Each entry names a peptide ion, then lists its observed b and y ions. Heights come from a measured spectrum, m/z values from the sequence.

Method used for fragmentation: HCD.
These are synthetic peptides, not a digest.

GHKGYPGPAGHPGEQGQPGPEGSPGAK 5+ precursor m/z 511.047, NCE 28
147.113 3 y1
186.616 2 y4++
195.088 10 b2
218.150 1 y2
275.171 1 y3
320.664 8 b6++
323.183 3 b3
349.174 18 b7++
371.690 100 y8++
372.224 15 y4
380.204 2 b4
397.701 7 b8++
400.201 3 y9++
433.219 7 b9++
448.214 9 b14+++
448.727 97 y10++
459.256 4 y5
490.901 31 b15+++
509.908 78 b16+++
530.260 17 b11++
543.267 38 b5
543.925 8 y17+++
552.594 66 b17+++
584.945 2 b18+++
603.952 3 b19+++
607.297 3 b13++
645.320 25 y7
671.818 14 b14++
697.342 13 b7
698.324 5 b22+++
698.329 5 y15++
735.847 20 b15++
742.373 90 y8
746.855 2 y16++
764.358 45 b16++
799.394 22 y9
828.387 24 b17++
896.447 17 y10
1059.512 2 b11

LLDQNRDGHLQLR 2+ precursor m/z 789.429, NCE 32
175.119 37 y1
227.175 11 b2
288.203 15 y2
416.262 10 y3
525.260 26 b9++
618.831 100 y10++
645.831 18 b11++
676.345 10 y11++
702.373 12 b12++
723.426 60 y6
838.453 21 y7
855.432 44 b7
1049.512 10 b9
1162.596 8 b10
1290.655 9 b11

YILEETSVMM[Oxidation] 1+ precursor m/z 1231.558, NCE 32
166.053 55 y1
277.155 85 b2
297.094 100 y2
390.239 31 b3
519.281 38 b4
648.324 15 b5